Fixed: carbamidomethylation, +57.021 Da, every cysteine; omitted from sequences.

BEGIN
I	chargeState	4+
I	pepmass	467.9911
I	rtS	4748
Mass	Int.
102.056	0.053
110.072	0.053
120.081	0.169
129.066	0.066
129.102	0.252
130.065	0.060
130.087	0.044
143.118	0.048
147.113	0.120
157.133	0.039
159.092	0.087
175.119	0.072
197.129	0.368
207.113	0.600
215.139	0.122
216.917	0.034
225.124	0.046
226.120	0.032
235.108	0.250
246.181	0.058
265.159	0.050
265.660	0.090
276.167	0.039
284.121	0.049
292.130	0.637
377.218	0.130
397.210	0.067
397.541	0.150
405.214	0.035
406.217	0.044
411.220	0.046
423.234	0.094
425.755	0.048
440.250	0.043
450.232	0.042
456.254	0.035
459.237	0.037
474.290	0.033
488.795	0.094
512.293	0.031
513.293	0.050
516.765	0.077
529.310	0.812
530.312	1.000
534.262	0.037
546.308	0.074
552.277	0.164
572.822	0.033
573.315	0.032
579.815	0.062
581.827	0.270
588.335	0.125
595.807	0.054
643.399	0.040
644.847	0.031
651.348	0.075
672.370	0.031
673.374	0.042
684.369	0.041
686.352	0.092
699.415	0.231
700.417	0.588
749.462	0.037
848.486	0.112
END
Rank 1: RLEGIDHNPWVEFTR
Reliability: fairly high, 90%
Modified residues: none
Chemical formula: C84H125N25O24
Theoretical neutral mass: 1867.9329 Da
Mass error: +1.3 ppm
Explained intensity: 13%
Cleavages seen: 9 of 14
Measured neutral mass: 1867.935 Da
Stretches of unproven order: R1-G4, I5-D6, N8-P9
Identified fragments: 102.056 (E immonium); 110.072 (H immonium); 120.081 (F immonium); 159.092 (W immonium); 175.119 (y1); 276.167 (y2); 411.220 (b7++); 423.234 (y3); 456.254 (b4); 459.237 (b8-H2O++); 516.765 (b9++); 534.262 (y4-H2O); 552.277 (y4); 651.348 (y5); 684.369 (b6)
Likely co-fragmented peptide: SFGLPSIGR [z=2] - 235.108 (b2); 292.130 (b3); 405.214 (b4); 529.310 (y5); 699.415 (y7)

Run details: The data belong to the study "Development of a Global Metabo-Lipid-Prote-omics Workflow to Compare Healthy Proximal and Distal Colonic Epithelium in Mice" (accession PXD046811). Taxon: Mus musculus. Sample conditions: genotype: wild type; health: healthy. The sample was digested using trypsin. Fragmentation was carried out by HCD, with Q Exactive HF-X as the instrument.